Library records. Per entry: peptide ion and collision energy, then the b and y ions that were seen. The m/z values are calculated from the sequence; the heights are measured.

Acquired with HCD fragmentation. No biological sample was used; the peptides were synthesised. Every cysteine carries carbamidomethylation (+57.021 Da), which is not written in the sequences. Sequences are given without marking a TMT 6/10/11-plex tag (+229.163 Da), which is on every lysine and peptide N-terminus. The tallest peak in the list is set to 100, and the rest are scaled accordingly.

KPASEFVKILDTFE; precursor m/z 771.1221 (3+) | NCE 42
148.06 / 25 (y1)
294.22 / 58 (b1++)
295.13 / 39 (y2)
342.74 / 6 (b2++)
378.26 / 21 (b3++)
396.18 / 3 (y3)
421.78 / 26 (b4++)
486.30 / 94 (b5++)
559.83 / 71 (b6++)
587.43 / 100 (b1)
609.37 / 42 (b7++)
755.52 / 6 (b3)
788.00 / 25 (b8++)
842.55 / 3 (b4)
844.54 / 11 (b9++)
958.59 / 11 (b11++)
971.59 / 17 (b5)
1094.63 / 8 (y7)
1118.66 / 18 (b6)
1217.73 / 17 (b7)

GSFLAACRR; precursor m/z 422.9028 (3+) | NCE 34
166.11 / 4 (y2++)
175.12 / 35 (y1)
246.13 / 4 (y3++)
281.65 / 7 (y4++)
287.19 / 2 (b1)
317.17 / 8 (y5++)
331.22 / 2 (y2)
373.71 / 5 (y6++)
374.22 / 32 (b2)
447.24 / 4 (y7++)
490.76 / 6 (y8++)
491.25 / 7 (y3)
521.29 / 100 (b3)
546.79 / 14 (b8++)
562.29 / 6 (y4)
633.32 / 4 (y5)
634.38 / 30 (b4)
705.41 / 10 (b5)
776.45 / 2 (b6)

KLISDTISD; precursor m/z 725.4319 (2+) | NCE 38
134.04 / 1 (y1)
221.08 / 8 (y2)
450.82 / 4 (b4++)
508.33 / 100 (b5++)
558.86 / 61 (b6++)
587.43 / 5 (b1)
615.40 / 17 (b7++)
658.91 / 7 (b8++)
700.51 / 3 (b2)
813.60 / 3 (b3)
1015.66 / 7 (b5)
1116.70 / 5 (b6)

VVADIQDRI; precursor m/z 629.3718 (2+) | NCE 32
288.20 / 48 (y2)
329.24 / 33 (b1)
403.23 / 1 (y3)
428.31 / 16 (b2)
499.34 / 8 (b3)
531.29 / 12 (y4)
563.82 / 25 (b8++)
614.37 / 100 (b4)
644.37 / 71 (y5)
727.46 / 16 (b5)
759.40 / 4 (y6)
830.44 / 11 (y7)
855.51 / 8 (b6)
929.51 / 25 (y8)
970.54 / 23 (b7)

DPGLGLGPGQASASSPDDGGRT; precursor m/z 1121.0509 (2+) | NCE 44
276.17 / 2 (y2)
333.19 / 2 (y3)
345.20 / 100 (b1)
390.21 / 100 (y4)
442.25 / 5 (b2)
499.27 / 22 (b3)
505.24 / 34 (y5)
612.36 / 13 (b4)
620.26 / 2 (y6)
669.38 / 22 (b5)
717.32 / 3 (y7)
782.46 / 7 (b6)
804.35 / 1 (y8)
839.48 / 6 (b7)
891.38 / 1 (y9)
962.42 / 1 (y10)
1049.45 / 1 (y11)
1120.49 / 1 (y12)
1121.62 / 1 (b10)